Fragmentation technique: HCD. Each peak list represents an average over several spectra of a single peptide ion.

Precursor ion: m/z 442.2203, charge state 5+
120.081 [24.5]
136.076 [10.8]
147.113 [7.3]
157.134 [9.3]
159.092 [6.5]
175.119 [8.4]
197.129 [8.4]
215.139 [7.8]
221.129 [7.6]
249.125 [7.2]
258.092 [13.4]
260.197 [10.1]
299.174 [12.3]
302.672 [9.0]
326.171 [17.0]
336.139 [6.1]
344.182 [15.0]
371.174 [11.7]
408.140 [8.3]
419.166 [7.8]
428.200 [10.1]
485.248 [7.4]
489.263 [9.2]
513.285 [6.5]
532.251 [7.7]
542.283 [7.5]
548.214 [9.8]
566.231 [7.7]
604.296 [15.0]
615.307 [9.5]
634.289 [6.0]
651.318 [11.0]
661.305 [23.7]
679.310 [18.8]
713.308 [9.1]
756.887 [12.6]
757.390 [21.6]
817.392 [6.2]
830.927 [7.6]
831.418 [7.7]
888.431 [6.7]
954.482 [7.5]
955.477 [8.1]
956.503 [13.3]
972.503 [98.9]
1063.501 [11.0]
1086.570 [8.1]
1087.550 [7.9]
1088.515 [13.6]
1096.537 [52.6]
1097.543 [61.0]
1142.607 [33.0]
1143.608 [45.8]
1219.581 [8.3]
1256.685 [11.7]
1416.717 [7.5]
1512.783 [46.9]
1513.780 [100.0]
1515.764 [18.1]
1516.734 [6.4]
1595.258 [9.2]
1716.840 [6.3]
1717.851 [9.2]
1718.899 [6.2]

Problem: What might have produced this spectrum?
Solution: LTEM(ox)GFPC(cam)IGLPGTIDNDIK
Reliability: 0.85
Other contenders: LTEMGFP(ox)C(cam)IGLPGTIDNDIK - 0.15
The peaks do not settle the modification site.

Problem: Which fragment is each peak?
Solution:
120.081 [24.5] [imm(F)]
136.076 [10.8] [?]
147.113 [7.3] [y1]
157.134 [9.3] [?]
159.092 [6.5] [?]
175.119 [8.4] [?]
197.129 [8.4] [b2-H2O]
215.139 [7.8] [b2]
221.129 [7.6] [?]
249.125 [7.2] [?]
258.092 [13.4] [?]
260.197 [10.1] [y2]
299.174 [12.3] [?]
302.672 [9.0] [?]
326.171 [17.0] [b3-H2O]
336.139 [6.1] [?]
344.182 [15.0] [b3]
371.174 [11.7] [internal PC(cam)I]
408.140 [8.3] [?]
419.166 [7.8] [?]
428.200 [10.1] [internal PC(cam)IG]
485.248 [7.4] [?]
489.263 [9.2] [y4]
513.285 [6.5] [?]
532.251 [7.7] [?]
542.283 [7.5] [?]
548.214 [9.8] [?]
566.231 [7.7] [?]
604.296 [15.0] [y5]
615.307 [9.5] [?]
634.289 [6.0] [?]
651.318 [11.0] [?]
661.305 [23.7] [?]
679.310 [18.8] [?]
713.308 [9.1] [?]
756.887 [12.6] [y14(2+)]
757.390 [21.6] [y14(2+) 13C]
817.392 [6.2] [?]
830.927 [7.6] [?]
831.418 [7.7] [?]
888.431 [6.7] [?]
954.482 [7.5] [y9-H2O]
955.477 [8.1] [y9-NH3]
956.503 [13.3] [?]
972.503 [98.9] [y9]
1063.501 [11.0] [?]
1086.570 [8.1] [?]
1087.550 [7.9] [?]
1088.515 [13.6] [?]
1096.537 [52.6] [?]
1097.543 [61.0] [?]
1142.607 [33.0] [y11]
1143.608 [45.8] [y11 13C]
1219.581 [8.3] [?]
1256.685 [11.7] [?]
1416.717 [7.5] [?]
1512.783 [46.9] [y14]
1513.780 [100.0] [?]
1515.764 [18.1] [?]
1516.734 [6.4] [?]
1595.258 [9.2] [?]
1716.840 [6.3] [?]
1717.851 [9.2] [?]
1718.899 [6.2] [?]